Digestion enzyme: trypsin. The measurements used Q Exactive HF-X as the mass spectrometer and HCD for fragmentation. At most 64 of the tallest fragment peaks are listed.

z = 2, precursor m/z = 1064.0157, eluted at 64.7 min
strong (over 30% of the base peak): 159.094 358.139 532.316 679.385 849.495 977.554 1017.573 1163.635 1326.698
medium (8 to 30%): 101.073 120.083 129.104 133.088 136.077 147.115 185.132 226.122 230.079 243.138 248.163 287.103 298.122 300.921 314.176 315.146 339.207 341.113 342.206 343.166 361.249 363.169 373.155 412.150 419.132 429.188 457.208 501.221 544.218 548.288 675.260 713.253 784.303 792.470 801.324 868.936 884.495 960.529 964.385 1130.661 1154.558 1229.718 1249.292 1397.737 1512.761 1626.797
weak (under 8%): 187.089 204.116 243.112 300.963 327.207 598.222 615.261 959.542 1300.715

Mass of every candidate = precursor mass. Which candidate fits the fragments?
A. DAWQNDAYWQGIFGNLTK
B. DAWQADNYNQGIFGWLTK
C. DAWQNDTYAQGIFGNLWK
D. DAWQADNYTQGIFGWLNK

Option A: DAWQNDAYWQGIFGNLTK.

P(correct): 99%
Peak assignments:
imm. W	159.094
y6	679.385
y8	849.495
y10	1163.635
internal QND	358.139
y11	1326.698
y5	532.316
y9	977.554
b3	373.155
y12	1397.737
y9-NH3	960.529
y14	1626.797
y2	248.163
internal ND	230.079
y1	147.115
y13	1512.761
y1-H2O	129.104
b7-NH3	784.303
imm. Y	136.077
imm. F	120.083
internal WQND	544.218
y15-H2O 2+	868.936
b7	801.324
y3	361.249
imm. Q	101.073
b8	964.385
y7	792.470
b5	615.261
internal QN	243.112
y9-H2O	959.542